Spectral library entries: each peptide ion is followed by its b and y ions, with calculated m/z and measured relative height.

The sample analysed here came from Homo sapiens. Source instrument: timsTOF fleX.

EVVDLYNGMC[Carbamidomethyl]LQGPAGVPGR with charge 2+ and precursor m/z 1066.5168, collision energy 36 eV
329.193 80 y3
485.283 37 y5
556.298 85 b5
556.320 73 y6
653.373 8 y7
710.394 58 y8
719.361 33 b6
833.404 43 b7
890.425 72 b8
951.537 100 y10
1021.466 43 b9
1111.568 75 y11
1181.497 12 b10
1294.581 18 b11
1299.630 65 y13
1413.673 30 y14
1422.639 51 b12

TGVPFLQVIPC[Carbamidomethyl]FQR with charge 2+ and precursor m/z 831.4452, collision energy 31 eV
355.198 64 b4
502.266 73 b5
610.277 54 y4
615.350 74 b6
707.329 100 y5
743.409 59 b7
820.413 59 y6
842.477 97 b8
919.482 44 y7
955.561 52 b9
1047.540 82 y8
1160.625 44 y9

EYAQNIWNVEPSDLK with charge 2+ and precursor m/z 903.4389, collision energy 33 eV
492.209 62 b4
559.309 70 y5
606.252 23 b5
688.351 46 y6
719.336 43 b6
787.420 56 y7
901.463 70 y8
905.415 50 b7
1019.458 100 b8
1087.542 90 y9
1118.526 40 b9
1200.626 62 y10
1247.569 8 b10
1314.669 58 y11
1442.727 33 y12
1513.765 9 y13

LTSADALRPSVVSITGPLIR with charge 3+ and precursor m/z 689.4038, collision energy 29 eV
328.708 29 y6++
373.208 21 b4
428.766 38 y8++
488.235 12 b5
498.340 28 y4
555.361 100 y5
556.309 48 b11++
559.272 17 b6
605.843 26 b12++
619.877 24 y12++
649.359 29 b13++
656.409 87 y6
672.356 29 b7
697.928 34 y13++
705.901 39 b14++
754.470 51 y14++
756.425 29 b15++
769.493 26 y7
784.936 47 b16++
789.988 35 y15++
828.457 4 b8
847.502 42 y16++
856.525 41 y8
883.020 25 y17++
926.536 62 y18++
955.594 20 y9
977.060 45 y19++
1111.611 32 b11
1210.679 21 b12
1297.711 44 b13

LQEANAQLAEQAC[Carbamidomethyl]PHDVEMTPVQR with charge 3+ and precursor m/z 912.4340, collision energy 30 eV
371.193 97 b3
556.273 92 b5
868.452 67 b8
990.967 55 y17++
1147.536 100 y20++
1247.576 63 y22++
1267.628 49 b12
1308.636 46 y11

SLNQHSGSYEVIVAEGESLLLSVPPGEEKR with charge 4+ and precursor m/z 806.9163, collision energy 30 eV
303.214 10 y2
315.166 22 b3
456.251 33 y8++
552.241 21 b10++
556.309 28 y10++
601.775 27 b11++
612.851 18 y11++
658.318 54 b12++
669.393 22 y12++
707.852 15 b13++
743.370 22 b14++
805.941 27 y15++
807.892 100 b15++
812.426 14 y7
870.462 22 y16++
905.981 48 y17++
911.495 20 y8
955.515 30 y18++
974.433 7 b9
998.527 16 y9
1012.057 13 y19++
1061.591 34 y20++
1103.475 8 b10
1202.544 7 b11
1315.628 6 b12
1414.696 3 b13

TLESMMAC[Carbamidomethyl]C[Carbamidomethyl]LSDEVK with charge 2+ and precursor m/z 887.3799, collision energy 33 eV
246.181 41 y2
344.182 73 b3
375.224 21 y3
431.214 23 b4
490.251 51 y4
562.254 72 b5
577.283 41 y5
690.367 83 y6
693.295 63 b6
764.332 64 b7
850.398 57 y7
924.362 100 b8
1010.428 61 y8
1081.465 46 y9
1084.393 49 b9
1197.477 13 b10
1212.506 45 y10
1284.509 38 b11
1430.578 9 y12
1627.647 23 b14

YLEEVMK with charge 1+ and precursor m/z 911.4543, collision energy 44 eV
277.155 100 b2
377.222 77 y3
406.197 50 b3
506.264 49 y4
535.240 54 b4
634.308 38 b5
635.307 52 y5
748.391 58 y6
765.349 21 b6

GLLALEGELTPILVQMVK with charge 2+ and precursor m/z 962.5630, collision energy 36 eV
355.234 64 b4
377.222 21 y3
468.318 79 b5
597.361 100 b6
604.349 22 y5
783.425 76 b8
896.509 30 b9
927.570 47 y8
997.556 56 b10
1028.617 12 y9
1141.701 44 y10
1327.765 21 y12
1419.846 13 b14